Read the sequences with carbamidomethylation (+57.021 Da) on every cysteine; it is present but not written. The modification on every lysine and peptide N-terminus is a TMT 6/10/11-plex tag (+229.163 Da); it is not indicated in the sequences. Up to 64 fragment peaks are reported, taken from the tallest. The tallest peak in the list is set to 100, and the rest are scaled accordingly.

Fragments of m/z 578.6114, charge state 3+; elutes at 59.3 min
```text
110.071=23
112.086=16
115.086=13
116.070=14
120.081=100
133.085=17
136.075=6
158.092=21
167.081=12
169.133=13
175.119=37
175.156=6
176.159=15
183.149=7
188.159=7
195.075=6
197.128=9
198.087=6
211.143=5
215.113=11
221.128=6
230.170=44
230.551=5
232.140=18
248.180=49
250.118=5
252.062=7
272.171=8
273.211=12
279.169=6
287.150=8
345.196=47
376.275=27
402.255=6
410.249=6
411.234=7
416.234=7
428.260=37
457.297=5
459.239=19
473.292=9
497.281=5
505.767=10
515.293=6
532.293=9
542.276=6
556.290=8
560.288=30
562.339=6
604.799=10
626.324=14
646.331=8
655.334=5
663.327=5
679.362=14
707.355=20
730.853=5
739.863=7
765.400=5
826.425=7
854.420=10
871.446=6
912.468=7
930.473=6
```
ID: DNTFFRES(+79.97)PVGR
Chance of being right: 99%
Mods: phosphorylation on S8; Chemical formula: C70[13C]4H114N20[15N]O25P; Theoretical neutral mass: 1732.8137 Da; Precursor error: -0.8 ppm; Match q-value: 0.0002; Protein: Periphilin-1 (PPHLN1, Q8NEY8); Protein's organism: Homo sapiens; Observed mass: 1732.812 Da
Peak identities: imm(R-NH3) = 112.09 | imm(F) = 120.08 | y1-NH3 = 158.09 | PV-CO internal = 169.13 | y1 = 175.12 | PV internal = 197.13 | y2-NH3 = 215.11 | whole tag = 230.17 | y2 = 232.14 | b1 = 345.20 | y4-H2O = 410.25 | y4-NH3 = 411.23 | y4 = 428.26 | b2 = 459.24 | y5-H3PO4 = 497.28 | b6++ = 505.77 | a3 = 532.29 | b3-H2O = 542.28 | b3 = 560.29 | b8-H3PO4++ = 604.80 | y6-H3PO4 = 626.32 | y11-H3PO4++ = 646.33 | a4 = 679.36 | b4 = 707.36 | a5 = 826.43 | b5 = 854.42

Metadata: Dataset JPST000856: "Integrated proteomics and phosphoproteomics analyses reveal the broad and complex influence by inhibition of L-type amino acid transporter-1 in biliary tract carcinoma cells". The specimen is from Homo sapiens. The proteins had been digested by trypsin. Instrument = Q Exactive.